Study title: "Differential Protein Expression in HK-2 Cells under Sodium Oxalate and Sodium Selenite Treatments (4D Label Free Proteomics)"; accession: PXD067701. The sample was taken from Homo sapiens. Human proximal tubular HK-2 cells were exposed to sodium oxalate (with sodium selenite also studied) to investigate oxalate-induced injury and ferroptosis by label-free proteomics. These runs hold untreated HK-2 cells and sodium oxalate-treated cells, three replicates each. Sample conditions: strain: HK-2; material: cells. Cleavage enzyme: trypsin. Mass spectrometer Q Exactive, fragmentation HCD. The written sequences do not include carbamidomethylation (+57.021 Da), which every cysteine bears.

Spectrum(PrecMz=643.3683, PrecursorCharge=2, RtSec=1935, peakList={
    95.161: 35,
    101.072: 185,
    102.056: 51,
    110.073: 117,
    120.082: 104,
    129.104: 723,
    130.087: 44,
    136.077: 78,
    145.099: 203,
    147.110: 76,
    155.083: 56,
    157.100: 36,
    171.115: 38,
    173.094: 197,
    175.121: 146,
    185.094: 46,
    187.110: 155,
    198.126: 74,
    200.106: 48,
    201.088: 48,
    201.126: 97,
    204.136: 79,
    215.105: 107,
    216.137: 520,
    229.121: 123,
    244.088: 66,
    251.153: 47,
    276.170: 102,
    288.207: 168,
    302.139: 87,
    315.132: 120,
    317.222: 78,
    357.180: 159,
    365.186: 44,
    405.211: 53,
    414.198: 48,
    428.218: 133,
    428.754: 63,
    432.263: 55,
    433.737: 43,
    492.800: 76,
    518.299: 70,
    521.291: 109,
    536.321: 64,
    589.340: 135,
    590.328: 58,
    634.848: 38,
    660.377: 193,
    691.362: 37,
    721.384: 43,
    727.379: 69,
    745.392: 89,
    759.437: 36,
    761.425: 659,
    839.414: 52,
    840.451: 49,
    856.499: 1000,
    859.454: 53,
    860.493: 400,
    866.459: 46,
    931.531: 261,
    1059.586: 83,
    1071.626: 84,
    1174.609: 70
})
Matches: {"DVSKPDLTAALR": "very high, 99%"}
PTMs: none
Elemental formula: C55H96N16O19
Calculated monoisotopic mass: 1284.7038 Da
Mass error: +14.2 ppm
Explained intensity: 26%
Backbone bonds with an ion: 6 of 11
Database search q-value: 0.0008
Specificity: one end was not made by the enzyme
Peak annotations: {"856.50": "y8", "288.21": "y2", "187.11": "a2", "175.12": "y1", "428.22": "internal SKPD", "215.11": "b2", "302.14": "b3", "1071.63": "y10", "492.80": "y9^2", "536.32": "y10^2", "428.75": "y8^2", "839.41": "b8-NH3", "634.85": "precursor-NH3^2", "759.44": "y7"}